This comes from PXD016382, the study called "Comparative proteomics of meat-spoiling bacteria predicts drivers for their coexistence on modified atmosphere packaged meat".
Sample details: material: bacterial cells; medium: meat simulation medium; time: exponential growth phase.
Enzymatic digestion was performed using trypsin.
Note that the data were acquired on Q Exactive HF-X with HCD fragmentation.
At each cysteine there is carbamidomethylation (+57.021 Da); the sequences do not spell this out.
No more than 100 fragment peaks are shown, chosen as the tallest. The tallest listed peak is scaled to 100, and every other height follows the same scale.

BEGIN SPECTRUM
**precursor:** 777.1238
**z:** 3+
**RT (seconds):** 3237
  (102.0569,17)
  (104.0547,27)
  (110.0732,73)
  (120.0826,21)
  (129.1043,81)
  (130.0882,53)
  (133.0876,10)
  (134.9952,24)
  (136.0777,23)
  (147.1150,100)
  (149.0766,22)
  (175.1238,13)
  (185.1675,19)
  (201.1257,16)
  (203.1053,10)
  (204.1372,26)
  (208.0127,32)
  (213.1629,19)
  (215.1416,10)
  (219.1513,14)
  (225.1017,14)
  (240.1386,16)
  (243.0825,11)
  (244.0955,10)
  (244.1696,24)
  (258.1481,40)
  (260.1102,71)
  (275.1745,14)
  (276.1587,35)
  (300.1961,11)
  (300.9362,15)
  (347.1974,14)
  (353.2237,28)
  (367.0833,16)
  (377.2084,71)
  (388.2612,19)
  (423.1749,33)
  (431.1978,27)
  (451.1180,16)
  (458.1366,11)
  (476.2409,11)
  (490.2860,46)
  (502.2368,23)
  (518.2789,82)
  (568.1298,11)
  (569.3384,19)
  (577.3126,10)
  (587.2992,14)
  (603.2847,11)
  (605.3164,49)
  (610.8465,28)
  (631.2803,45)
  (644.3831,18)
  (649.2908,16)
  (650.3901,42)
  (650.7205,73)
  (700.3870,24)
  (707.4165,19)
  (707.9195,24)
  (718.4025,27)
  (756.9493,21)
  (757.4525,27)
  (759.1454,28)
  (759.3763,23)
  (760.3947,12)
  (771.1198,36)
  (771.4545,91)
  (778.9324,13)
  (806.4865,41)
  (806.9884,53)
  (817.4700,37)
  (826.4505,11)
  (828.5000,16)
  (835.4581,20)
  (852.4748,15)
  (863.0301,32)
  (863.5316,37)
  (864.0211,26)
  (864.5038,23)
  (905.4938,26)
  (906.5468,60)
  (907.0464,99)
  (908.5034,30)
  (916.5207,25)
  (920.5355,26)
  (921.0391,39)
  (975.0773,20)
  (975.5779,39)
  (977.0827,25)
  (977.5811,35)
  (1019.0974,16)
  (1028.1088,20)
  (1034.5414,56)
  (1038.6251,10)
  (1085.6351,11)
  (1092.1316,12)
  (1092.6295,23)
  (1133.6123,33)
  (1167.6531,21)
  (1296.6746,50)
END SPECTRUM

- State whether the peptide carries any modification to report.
  Yes; cyclisation to pyroglutamate on the N-terminus.

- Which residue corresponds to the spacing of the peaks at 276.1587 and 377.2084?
  They sit 101.0497 apart, and that matches threonine (T) (residue mass 101.0477).

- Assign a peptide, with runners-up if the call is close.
  (pyro)-QLGVHSIVVGSAITRPQLITEK
Confidence: 99%

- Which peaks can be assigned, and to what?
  {"147.1150": "y1", "276.1587": "y2", "377.2084": "y3", "828.5000": "y7", "1085.6351": "y9", "707.4165": "y13^2+", "756.9493": "y14^2+", "806.4865": "y15^2+", "863.0301": "y16^2+", "906.5468": "y17^2+", "975.0773": "y18^2+", "518.2789": "b5", "605.3164": "b6", "718.4025": "b7", "817.4700": "b8", "920.5355": "b18^2+", "977.0827": "b19^2+", "1092.1316": "b21^2+", "129.1043": "y1-H2O", "130.0882": "y1-NH3", "258.1481": "y2-H2O", "587.2992": "b6-H2O", "700.3870": "b7-H2O", "1019.0974": "b20-NH3^2+", "490.2860": "a5", "771.1198": "p-H2O^3+", "771.4545": "p-NH3^3+", "300.1961": "internal SIV", "102.0569": "E immonium", "110.0732": "H immonium", "707.9195": "y13^2+ isotope", "757.4525": "y14^2+ isotope", "806.9884": "y15^2+ isotope", "863.5316": "y16^2+ isotope", "907.0464": "y17^2+ isotope", "921.0391": "b18^2+ isotope", "975.5779": "y18^2+ isotope", "977.5811": "b19^2+ isotope", "1092.6295": "b21^2+ isotope"}
Likely co-fragmented peptide: LRDINVDIIDLAGK [z=2] - y2 204.1372, y3 275.1745, y4 388.2612, b7 826.4505, b10 1167.6531